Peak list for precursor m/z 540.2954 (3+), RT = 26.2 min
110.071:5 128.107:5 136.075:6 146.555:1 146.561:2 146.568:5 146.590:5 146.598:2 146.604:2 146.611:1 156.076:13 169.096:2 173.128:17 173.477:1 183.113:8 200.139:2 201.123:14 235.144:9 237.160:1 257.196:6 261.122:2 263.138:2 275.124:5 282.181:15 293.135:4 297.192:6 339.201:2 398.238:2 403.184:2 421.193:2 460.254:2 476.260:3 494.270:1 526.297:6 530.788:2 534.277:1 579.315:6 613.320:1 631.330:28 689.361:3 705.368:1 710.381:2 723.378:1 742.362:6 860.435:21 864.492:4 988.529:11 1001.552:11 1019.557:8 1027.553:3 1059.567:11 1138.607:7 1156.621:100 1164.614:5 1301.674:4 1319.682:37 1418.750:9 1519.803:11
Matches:
1) VTVYPAKTQPLQHH (very high, 99%)
Mods: none
Theoretical neutral mass: 1617.8627 Da
Precursor error: +1.0 ppm
Intensity explained: 80%
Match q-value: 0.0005
Protein: HLA class II histocompatibility antigen, DR beta 3 chain (HLA-DRB3, P79483)
Position in protein: 128-141
Organism: Homo sapiens
Observed mass: 1617.864 Da
Assignments: 110.07 -> Imm-H, 136.08 -> Imm-Y, 156.08 -> y1, 169.10 -> internal-PA, 173.13 -> a2, 183.11 -> b2-H2O, 200.14 -> internal-AK, 201.12 -> b2, 235.14 -> internal-VY-CO, 261.12 -> internal-YP, 263.14 -> internal-VY, 275.12 -> y2-H2O, 282.18 -> b3-H2O, 293.14 -> y2, 297.19 -> internal-PAK, 339.20 -> internal-QPL, 398.24 -> internal-PAKT, 403.18 -> y3-H2O, 421.19 -> y3, 460.25 -> internal-YPAK, 476.26 -> internal-PLQH, 526.30 -> internal-PAKTQ, 534.28 -> y4, 631.33 -> y5, 742.36 -> y6-NH3, 860.44 -> y7, 1059.57 -> y9, 1138.61 -> y10-H2O, 1156.62 -> y10, 1301.67 -> y11-H2O, 1319.68 -> y11, 1418.75 -> y12, 1519.80 -> y13

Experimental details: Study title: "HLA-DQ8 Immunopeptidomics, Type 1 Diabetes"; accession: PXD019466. Origin (species): Homo sapiens. Sample conditions: material: B lymphoblastoid cells (EBV-transformed), HLA-DQ8 immunopurified peptides; extract: anti-HLA-DQ immunoaffinity, acid elution. A protease was not used on the sample before the peptides were measured. Spectra were acquired on Orbitrap Fusion.